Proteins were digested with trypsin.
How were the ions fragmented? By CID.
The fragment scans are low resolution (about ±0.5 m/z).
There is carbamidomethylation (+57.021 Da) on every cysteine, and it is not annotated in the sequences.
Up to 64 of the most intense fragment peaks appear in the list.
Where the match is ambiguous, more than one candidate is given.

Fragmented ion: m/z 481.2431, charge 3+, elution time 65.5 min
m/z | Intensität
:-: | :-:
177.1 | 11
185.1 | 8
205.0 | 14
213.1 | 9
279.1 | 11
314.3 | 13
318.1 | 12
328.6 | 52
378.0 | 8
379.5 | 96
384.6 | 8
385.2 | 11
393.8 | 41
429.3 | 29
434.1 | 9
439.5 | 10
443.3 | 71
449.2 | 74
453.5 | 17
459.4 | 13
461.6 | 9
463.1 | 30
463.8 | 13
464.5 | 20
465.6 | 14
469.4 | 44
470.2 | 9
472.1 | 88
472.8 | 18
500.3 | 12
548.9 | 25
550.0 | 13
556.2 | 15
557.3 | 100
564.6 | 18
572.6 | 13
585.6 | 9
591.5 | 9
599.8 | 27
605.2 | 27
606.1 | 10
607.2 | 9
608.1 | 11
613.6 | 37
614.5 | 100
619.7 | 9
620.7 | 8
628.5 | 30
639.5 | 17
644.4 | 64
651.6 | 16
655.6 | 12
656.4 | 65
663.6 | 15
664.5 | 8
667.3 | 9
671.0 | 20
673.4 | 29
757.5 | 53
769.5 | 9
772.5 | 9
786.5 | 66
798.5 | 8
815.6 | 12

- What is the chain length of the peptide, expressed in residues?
  12 residues long.

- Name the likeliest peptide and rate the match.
  1) FGHMSLIVNEER(+10.01) (firm)

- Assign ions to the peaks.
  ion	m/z
y1+	185.1
y3+	443.3
y4+	557.3
y5+	656.4
y6+	769.5
y10++	619.7
b6+	673.4
b7+	786.5
b7++	393.8
b9++	500.3
b7-H2O++	384.6
a2+	177.1
y2+ or a3+	314.3